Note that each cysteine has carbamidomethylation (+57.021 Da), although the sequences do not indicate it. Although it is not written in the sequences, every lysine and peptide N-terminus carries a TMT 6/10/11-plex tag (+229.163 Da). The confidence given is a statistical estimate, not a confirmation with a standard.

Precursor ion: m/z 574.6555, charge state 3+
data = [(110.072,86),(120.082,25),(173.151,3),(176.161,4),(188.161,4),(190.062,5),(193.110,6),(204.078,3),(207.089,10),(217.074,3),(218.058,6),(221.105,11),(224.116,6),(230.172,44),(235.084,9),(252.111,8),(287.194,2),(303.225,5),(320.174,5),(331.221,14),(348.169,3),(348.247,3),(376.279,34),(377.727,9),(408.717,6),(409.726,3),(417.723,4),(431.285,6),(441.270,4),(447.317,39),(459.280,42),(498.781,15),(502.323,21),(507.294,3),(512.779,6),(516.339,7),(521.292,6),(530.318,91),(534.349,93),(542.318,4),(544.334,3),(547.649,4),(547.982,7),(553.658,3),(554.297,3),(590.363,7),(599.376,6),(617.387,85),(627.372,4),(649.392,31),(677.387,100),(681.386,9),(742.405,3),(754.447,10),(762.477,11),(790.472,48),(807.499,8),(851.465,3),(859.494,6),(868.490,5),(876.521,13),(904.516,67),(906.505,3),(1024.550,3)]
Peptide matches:
1. TQAFLNHM[Oxidation]SAK	0.99
Formula: C70[13C]8H126N18[15N]2O21S; Precursor mass error: +6.4 ppm; Explained intensity: 85%; Backbone bonds with an ion: 10 of 10; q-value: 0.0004; From protein: ABC transporter related (Dhaf_4548, B8FWQ1); Position in protein: 244-254; Protein's organism: Desulfitobacterium hafniense; Neutral mass: 1720.945 Da; Order taken from the database: none
Labelled peaks:
110.072 → imm(H)
120.082 → imm(F)
224.116 → int(NH-CO)
230.172 → intact tag
252.111 → int(NH)
303.225 → a1+
331.221 → b1+
376.279 → y1+
377.727 → y5-CH4SO++
409.726 → y5++
431.285 → a2+
441.270 → b2-H2O+
447.317 → y2+
459.280 → b2+
502.323 → a3+
512.779 → b7-NH3++
516.339 → y3-H2O+
521.292 → b7++
530.318 → b3+
534.349 → y3+
617.387 → y4-CH4SO+
649.392 → a4+
677.387 → b4+
681.386 → y4+
754.447 → y5-CH4SO+
762.477 → a5+
790.472 → b5+
868.490 → y6-CH4SO+
876.521 → a6+
904.516 → b6+
1024.550 → b7-NH3+

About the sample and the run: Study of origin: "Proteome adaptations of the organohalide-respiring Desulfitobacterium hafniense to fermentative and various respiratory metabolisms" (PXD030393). The sample analysed here came from Desulfitobacterium hafniense DCB-2. Sample conditions: strain: DCB-2; material: cells; extract: OFF-Gel peptide fraction; fraction: 12. Enzyme: trypsin. Instrument = Orbitrap Fusion Lumos; fragmentation = HCD.